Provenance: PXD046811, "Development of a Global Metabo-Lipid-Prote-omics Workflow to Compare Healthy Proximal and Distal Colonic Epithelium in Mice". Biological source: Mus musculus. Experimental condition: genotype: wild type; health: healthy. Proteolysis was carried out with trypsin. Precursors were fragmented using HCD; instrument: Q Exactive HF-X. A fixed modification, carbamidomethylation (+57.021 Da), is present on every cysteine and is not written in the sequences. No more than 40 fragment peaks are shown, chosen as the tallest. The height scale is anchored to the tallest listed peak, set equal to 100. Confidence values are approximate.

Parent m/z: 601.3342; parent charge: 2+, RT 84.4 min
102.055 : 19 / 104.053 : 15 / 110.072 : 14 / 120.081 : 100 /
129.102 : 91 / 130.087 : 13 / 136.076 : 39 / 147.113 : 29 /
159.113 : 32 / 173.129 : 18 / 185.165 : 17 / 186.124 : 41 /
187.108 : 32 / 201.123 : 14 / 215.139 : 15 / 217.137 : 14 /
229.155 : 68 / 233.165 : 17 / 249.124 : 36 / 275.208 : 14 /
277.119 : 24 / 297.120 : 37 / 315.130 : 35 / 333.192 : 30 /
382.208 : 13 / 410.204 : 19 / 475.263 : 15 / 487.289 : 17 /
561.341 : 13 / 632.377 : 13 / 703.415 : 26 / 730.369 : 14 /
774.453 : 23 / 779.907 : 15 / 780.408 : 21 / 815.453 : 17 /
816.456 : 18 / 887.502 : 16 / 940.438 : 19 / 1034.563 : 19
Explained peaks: {"y2": 229.16, "y5": 561.34, "y6": 632.38, "y7": 703.42, "y8": 774.45, "b3": 315.13, "b3-H2O": 297.12, "b4-H2O": 410.20, "a1": 102.06, "int FGK": 333.19, "imm(F)": 120.08}
Ranked matches:
1. EANLAAAFGKPI (secure, 99%)
Mass error: +3.0 ppm
Protein: Dihydrolipoyl dehydrogenase, mitochondrial (Dld, O08749)
Measured neutral mass: 1200.654 Da
Termini: one end was not made by the enzyme
Order not fixed by the main ion series: E1-N3, F8-K10, P11-I12